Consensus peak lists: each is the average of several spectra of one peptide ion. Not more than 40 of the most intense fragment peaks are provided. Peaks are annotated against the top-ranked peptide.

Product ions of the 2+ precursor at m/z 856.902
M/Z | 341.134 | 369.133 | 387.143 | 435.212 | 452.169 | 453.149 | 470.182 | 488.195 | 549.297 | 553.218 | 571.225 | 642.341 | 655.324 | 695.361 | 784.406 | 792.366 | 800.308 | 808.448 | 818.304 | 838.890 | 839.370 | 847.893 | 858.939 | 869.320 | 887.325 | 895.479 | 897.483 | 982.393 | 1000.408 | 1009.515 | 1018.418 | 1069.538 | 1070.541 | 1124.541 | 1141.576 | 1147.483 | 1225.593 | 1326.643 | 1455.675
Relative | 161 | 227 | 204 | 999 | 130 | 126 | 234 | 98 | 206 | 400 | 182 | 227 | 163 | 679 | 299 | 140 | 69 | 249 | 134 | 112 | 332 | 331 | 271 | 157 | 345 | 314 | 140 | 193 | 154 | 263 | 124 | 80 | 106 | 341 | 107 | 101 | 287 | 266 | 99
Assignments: 369.133 -> b3-H2O+ | 387.143 -> b3+ | 435.212 -> y4+ | 470.182 -> b4-H2O+ | 488.195 -> b4+ | 571.225 -> b5-H2O+ | 695.361 -> y6+ | 792.366 -> y14++ | 800.308 -> b7-H2O+ | 808.448 -> y7+ | 818.304 -> b7+ | 847.893 -> p-H2O++ | 887.325 -> b8-H2O+ | 895.479 -> y8+ | 1000.408 -> b9-H2O+ | 1009.515 -> y9+ | 1018.418 -> b9+ | 1124.541 -> y10+ | 1147.483 -> b10-H2O+ | 1225.593 -> y11+ | 1326.643 -> y12+ | 1455.675 -> y13+
Match: EQETTDNSLFISSNK (near certain, 99%)
PTMs: none
Formula: C71H113N19O30
Monoisotopic mass: 1711.7901 Da
Stretches of unproven order: F10-I11, S12-K15

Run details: Origin (species): Zea mays. Fragmentation: CID.